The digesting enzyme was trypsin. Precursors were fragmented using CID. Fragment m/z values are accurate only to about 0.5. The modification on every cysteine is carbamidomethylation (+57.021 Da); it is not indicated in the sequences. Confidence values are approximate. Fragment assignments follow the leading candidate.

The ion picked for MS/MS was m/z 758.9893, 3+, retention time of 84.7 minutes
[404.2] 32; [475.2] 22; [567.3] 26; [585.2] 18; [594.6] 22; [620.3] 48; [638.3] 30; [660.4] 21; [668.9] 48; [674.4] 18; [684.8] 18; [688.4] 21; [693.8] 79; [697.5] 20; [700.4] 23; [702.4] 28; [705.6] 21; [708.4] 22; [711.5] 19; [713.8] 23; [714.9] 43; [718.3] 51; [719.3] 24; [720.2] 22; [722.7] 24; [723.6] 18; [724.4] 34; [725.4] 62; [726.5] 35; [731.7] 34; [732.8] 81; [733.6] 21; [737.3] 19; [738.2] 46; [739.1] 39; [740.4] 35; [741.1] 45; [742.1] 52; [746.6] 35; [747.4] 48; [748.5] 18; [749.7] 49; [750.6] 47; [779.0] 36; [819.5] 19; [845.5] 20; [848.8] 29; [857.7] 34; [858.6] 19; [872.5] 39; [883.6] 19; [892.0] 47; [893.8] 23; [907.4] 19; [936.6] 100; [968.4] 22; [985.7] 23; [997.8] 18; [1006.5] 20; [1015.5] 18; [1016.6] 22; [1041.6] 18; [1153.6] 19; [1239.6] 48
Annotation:
y3+ 404.2
y4+ 475.2
y5-H2O+ 620.3
y5+ 638.3
b12++ 702.4
y6+ 725.4
y6+ M+1 726.5
y12++ 732.8
b6+ 741.1
b14++ 819.5
y7+ 872.5
b8+ 883.6
b15-H2O++ 892.0
b16++ 936.6
y8-NH3+ 968.4
y8+ 985.7
b17++ 1016.6
Candidate: FDDEAYAAYDELFSYACPK
Match probability: 99%
Close rivals: -
Modified residues: only the fixed ones
Matched intensity: 33%
Bond coverage: 10 of 18